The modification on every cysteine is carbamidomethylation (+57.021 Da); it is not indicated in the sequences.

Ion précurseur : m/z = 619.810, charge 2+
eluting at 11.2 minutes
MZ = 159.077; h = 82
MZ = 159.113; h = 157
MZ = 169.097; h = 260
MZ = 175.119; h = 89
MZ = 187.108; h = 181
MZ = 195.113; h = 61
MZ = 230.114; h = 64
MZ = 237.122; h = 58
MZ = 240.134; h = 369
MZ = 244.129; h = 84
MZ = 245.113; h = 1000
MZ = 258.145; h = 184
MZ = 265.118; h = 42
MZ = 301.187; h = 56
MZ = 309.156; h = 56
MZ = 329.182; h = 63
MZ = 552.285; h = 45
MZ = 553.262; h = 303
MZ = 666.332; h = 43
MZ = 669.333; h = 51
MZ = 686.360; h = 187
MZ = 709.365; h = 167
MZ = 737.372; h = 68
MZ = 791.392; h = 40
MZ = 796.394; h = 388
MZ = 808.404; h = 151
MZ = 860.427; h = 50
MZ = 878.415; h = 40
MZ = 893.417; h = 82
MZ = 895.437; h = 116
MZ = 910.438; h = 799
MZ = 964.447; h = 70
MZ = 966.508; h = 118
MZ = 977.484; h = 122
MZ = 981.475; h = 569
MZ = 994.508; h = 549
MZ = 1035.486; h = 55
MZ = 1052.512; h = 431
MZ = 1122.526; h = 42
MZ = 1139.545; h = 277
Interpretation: VSAANSRPPNPQ[Deamidated]
Probability: 95%
Not ruled out: none close
Formula: C51H83N17O19; Intensity explained: 89%; Cleavages seen: 8 of 11; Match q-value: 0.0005; Precursor neutral mass: 1237.605 Da
Ions assigned: 245.113 y2, 910.438 y8, 981.475 y9, 994.508 b10, 1052.512 y10, 796.394 y7, 240.134 b3-H2O, 553.262 y5, 1139.545 y11, 169.097 b2-H2O, 686.360 b7, 258.145 b3, 187.108 b2, 709.365 y6, 159.113 a2, 977.484 b10-NH3, 966.508 a10, 159.077 internal SA, 893.417 y8-NH3, 964.447 y9-NH3, 230.114 internal SAA, 329.182 b4, 195.113 internal PP, 301.187 a4, 309.156 internal PPN, 1035.486 y10-NH3, 669.333 b7-NH3, 1122.526 y11-NH3

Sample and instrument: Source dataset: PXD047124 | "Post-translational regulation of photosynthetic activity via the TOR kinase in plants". Organism(s): Nicotiana benthamiana. Experimental condition: material: leaf; treatment: vehicle (DMSO). Digestion: trypsin. Instrument: Q Exactive (fragmentation by HCD).